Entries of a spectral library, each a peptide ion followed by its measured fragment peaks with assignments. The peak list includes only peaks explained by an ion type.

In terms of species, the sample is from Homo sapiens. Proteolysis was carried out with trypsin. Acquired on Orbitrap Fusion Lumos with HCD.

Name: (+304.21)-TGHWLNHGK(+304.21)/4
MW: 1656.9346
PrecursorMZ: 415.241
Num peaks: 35
110.072 100 imm H
159.092 50 imm W
167.093 3 GH-CO internal
195.088 6 GH internal
224.115 2 NH-CO internal
252.110 6 NH internal
272.176 7 WL-CO internal
296.151 2 HW-CO internal
300.172 4 WL internal
300.675 15 b3++
305.215 10 intact tag
323.205 15 y3++
324.146 3 HW internal
371.713 4 y4-NH3++
380.225 4 y4++
381.167 2 GHW internal
393.715 16 b4++
406.263 15 b1
428.255 4 y5-NH3++
435.290 3 a2
436.767 2 y5++
445.274 6 b2-H2O
450.258 5 b5++
451.321 12 y1
463.285 53 b2
507.279 7 b6++
508.342 44 y2
521.295 4 y6-NH3++
529.808 3 y6++
551.273 2 HWLN internal
572.349 12 a3
600.344 39 b3
645.401 6 y3
759.443 3 y4
786.422 2 b4
Estimated probability: 99%

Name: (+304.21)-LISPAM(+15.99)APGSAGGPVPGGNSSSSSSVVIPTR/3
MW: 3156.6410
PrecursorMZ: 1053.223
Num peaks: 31
175.119 10 y1
316.132 7 PAM(+15.99) internal
356.193 7 y3-NH3
373.219 81 y3
418.299 15 b1
486.304 24 y4
531.383 25 b2
585.372 10 y5
618.415 40 b3
766.390 16 y16++
766.891 25 y16++ 13C
786.505 20 b5
869.543 9 b6-CH4SO
933.541 22 b6
940.579 12 b7-CH4SO
945.537 7 y9
976.583 6 a7
1004.577 57 b7
1032.569 8 y10
1119.601 7 y11
1120.604 7 y11 13C
1206.634 7 y12
1207.635 8 y12 13C
1316.720 6 b11
1317.723 7 b11 13C
1430.764 9 b13
1514.757 7 y16-NH3
1531.771 71 y16
1532.774 100 y16 13C
1626.883 8 b15
1627.886 14 b15 13C
Estimated probability: 99%